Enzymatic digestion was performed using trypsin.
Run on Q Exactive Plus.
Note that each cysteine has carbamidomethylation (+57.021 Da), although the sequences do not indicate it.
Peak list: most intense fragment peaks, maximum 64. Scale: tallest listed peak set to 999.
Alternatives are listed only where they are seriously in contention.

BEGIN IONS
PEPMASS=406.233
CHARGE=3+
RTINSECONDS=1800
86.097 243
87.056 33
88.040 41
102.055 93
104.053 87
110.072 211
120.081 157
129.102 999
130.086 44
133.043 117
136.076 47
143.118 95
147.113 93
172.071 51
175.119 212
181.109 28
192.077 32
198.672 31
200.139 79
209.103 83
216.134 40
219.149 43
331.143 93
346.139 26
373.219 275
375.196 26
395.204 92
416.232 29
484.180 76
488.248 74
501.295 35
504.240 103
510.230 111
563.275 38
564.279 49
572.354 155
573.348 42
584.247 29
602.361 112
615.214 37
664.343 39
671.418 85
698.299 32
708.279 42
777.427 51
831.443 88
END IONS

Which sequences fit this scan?
SKGLCVAKPTR 99%

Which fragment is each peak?
86.097 L/I immonium, 133.043 C(cam) immonium, 175.119 y1, 216.134 b2, 331.143 int(GLC), 373.219 y3, 416.232 y7++, 572.354 y5, 671.418 y6, 831.443 y7